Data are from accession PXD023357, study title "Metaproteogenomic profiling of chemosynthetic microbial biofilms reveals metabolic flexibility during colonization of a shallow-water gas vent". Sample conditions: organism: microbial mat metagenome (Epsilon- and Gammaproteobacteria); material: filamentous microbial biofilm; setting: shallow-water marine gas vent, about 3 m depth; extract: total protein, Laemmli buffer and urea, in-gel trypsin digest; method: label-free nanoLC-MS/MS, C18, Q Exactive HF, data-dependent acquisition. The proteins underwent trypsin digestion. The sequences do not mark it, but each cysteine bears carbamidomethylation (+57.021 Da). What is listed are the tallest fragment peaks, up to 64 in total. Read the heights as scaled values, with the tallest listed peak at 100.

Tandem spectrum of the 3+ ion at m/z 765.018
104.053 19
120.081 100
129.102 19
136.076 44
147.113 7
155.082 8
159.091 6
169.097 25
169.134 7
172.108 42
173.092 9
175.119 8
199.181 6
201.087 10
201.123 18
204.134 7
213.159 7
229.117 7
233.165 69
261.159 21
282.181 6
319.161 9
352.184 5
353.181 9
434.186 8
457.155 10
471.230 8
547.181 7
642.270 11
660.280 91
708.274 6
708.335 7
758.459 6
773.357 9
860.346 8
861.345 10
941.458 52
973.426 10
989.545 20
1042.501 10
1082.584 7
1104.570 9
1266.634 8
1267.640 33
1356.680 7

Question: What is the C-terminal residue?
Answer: Lysine, K.

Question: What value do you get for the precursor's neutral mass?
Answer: 2292.032 Da, obtained as 3 × (m/z − 1.00728).

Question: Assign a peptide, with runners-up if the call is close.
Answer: EALGMDAGDIFMTPALPEDN[Deamidated]GK
Certainty: very strong
Alternative assignments: -

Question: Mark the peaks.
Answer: {"104.053": "imm(M)", "120.081": "imm(F)", "129.102": "y1-H2O", "147.113": "y1", "169.097": "int PA", "173.092": "a2", "201.087": "b2", "201.123": "int DI-CO", "204.134": "y2", "229.117": "int DI", "233.165": "int IF-CO", "261.159": "int IF", "282.181": "int PAL", "319.161": "y3", "353.181": "b4-H2O", "434.186": "y4", "457.155": "int PEDN[Deamidated]", "471.230": "y9++", "642.270": "y6-H2O", "660.280": "y6", "708.335": "y13-H2O++", "773.357": "y7", "860.346": "b9", "941.458": "y9", "973.426": "b10", "1042.501": "y10"}

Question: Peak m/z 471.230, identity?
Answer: What appears at m/z 471.230 is y9++, namely the last 9 residues (PALPEDNGK), charge 2+.